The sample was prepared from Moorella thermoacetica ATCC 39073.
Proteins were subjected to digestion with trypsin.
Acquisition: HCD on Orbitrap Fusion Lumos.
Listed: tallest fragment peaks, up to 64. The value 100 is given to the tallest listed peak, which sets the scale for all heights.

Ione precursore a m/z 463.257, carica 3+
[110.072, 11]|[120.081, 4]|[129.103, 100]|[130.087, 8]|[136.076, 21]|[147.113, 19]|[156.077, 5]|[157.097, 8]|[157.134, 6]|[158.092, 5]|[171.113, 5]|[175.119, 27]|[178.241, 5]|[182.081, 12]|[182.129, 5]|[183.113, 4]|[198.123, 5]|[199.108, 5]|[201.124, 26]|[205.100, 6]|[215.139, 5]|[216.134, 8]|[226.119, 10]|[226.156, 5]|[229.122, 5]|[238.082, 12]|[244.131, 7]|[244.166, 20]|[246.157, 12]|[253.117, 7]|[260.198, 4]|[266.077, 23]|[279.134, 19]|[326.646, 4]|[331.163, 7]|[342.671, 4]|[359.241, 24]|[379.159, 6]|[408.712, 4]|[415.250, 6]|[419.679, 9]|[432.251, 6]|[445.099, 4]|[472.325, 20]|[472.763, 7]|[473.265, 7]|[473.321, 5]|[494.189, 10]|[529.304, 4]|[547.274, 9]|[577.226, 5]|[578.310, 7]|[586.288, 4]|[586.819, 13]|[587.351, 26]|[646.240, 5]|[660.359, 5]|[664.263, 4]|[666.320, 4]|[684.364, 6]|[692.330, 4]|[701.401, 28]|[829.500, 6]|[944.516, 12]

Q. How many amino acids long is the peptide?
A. Residue count: 12.

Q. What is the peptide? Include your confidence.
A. SKDIDKNDLLAR
P(correct): 99%

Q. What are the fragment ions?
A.
* 701.40 = y(6)
* 175.12 = y(1)
* 587.35 = y(5)
* 359.24 = y(3)
* 472.33 = y(4)
* 586.82 = y(10)^2
* 246.16 = y(2)
* 944.52 = y(8)
* 216.13 = b(2)
* 331.16 = b(3)
* 578.31 = y(10)-NH3^2
* 473.27 = y(8)^2 M+1
* 472.76 = y(8)^2
* 684.36 = y(6)-NH3
* 415.25 = y(7)^2
* 199.11 = b(2)-NH3
* 158.09 = y(1)-NH3
* 198.12 = b(2)-H2O
* 529.30 = y(9)^2

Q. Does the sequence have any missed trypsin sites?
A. The count is 2, after K2 and K6.

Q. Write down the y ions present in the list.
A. y1, y2, y3, y4, y5, y6, y7, y8, y9 and y10.